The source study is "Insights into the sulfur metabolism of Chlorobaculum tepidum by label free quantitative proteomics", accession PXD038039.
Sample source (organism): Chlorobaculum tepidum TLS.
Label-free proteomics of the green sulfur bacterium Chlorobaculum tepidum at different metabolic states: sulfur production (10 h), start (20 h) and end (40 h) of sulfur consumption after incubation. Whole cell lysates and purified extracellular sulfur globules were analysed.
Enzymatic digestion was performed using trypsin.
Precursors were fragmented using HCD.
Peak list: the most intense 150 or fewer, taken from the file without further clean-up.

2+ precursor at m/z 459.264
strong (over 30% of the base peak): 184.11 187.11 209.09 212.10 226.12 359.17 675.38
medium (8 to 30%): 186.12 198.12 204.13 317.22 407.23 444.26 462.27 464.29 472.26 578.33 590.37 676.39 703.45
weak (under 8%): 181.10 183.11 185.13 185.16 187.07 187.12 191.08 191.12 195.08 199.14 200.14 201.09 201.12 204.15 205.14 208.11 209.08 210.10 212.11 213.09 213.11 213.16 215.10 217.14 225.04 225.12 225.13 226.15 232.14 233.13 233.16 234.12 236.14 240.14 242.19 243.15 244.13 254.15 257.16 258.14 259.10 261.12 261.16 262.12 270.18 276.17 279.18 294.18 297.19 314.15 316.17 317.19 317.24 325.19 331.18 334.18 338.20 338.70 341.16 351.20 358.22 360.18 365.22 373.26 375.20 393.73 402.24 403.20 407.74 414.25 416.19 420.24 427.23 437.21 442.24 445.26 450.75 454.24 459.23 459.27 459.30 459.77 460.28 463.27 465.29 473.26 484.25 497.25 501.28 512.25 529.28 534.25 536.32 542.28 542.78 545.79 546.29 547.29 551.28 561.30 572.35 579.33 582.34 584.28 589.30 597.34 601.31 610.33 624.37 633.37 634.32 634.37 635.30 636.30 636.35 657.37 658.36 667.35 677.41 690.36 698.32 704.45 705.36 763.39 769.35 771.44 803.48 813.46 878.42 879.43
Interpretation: NKPNFIGK 0.99
Elemental formula: C42H68N12O11 | Calculated mass: 916.5131 Da | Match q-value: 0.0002 | Source protein: Aminomethyltransferase (gcvT, Q8KBJ9) | Protein positions: 263-270 | Specificity: one end was not made by the enzyme | Residues the ladder does not order: G7-K8
Identified fragments:
m/z 675.38: y6
m/z 359.17: internal PNF
m/z 187.11: y2-NH3
m/z 226.12: b2-NH3
m/z 204.13: y2
m/z 676.39: y6 M+1
m/z 472.26: internal PNFI
m/z 317.22: y3
m/z 464.29: y4
m/z 578.33: y5
m/z 186.12: y2-H2O
m/z 225.13: b2-H2O
m/z 360.18: internal PNF M+1
m/z 601.31: b5
m/z 338.20: y6++
m/z 243.15: b2
m/z 402.24: y7++
m/z 459.27: precursor++
m/z 450.75: precursor-NH3++
m/z 529.28: internal PNFIG
m/z 584.28: b5-NH3
m/z 473.26: internal PNFI M+1
m/z 375.20: internal NFI
m/z 393.73: y7-NH3++
m/z 658.36: y6-NH3
m/z 437.21: b4-NH3
m/z 459.77: precursor++ M+1
m/z 454.24: b4
m/z 803.48: y7
m/z 561.30: y5-NH3
m/z 338.70: y6++ M+1
m/z 465.29: y4 M+1
m/z 579.33: y5 M+1
m/z 205.14: y2 M+1